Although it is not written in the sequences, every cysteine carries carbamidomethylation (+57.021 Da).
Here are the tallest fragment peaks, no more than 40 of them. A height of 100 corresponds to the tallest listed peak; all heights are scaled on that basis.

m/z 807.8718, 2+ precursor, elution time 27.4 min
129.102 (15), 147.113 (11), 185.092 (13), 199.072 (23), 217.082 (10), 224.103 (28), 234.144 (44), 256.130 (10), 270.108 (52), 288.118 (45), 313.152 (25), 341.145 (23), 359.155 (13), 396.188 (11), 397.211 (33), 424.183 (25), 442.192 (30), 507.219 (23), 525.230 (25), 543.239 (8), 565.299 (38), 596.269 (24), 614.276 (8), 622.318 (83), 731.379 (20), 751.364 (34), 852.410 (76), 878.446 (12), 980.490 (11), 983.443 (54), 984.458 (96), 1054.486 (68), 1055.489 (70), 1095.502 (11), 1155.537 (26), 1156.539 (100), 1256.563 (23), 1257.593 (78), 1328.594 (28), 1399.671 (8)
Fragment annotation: 129.102 y1-18, 147.113 y1, 199.072 b2-18, 217.082 b2, 234.144 y2, 270.108 b3-18, 288.118 b3, 341.145 b4-18, 359.155 b4, 397.211 y3, 442.192 b5-18, 543.239 b6-18, 565.299 y5, 614.276 b7-18, 622.318 y6, 751.364 y7, 852.410 y8, 983.443 y9, 1054.486 y10, 1055.489 y10 isotope, 1155.537 y11, 1256.563 y12
Peptide candidates:
#1 ESAATTAMTEGPAYSK | confident, 99%
Modifications: none | Chemical formula: C67H107N17O27S | Explained intensity: 59% | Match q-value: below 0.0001 | Taxon: Sordaria macrospora | Measured neutral mass: 1613.729 Da | Residues the ladder does not order: E1-S2, P12-A13

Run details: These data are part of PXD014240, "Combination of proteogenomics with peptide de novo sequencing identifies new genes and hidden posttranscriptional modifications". The sample was obtained from Sordaria macrospora. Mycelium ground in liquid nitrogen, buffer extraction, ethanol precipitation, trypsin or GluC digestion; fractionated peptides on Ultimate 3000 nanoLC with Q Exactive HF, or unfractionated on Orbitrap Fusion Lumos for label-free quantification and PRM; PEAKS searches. Conditions of this sample: strain: R19027 (wild type); genotype: wild type; genome: PRJNA391581; material: mycelium; time: 7 days; medium: BMM liquid medium; method: trypsin digestion, pH 8. Digest: trypsin.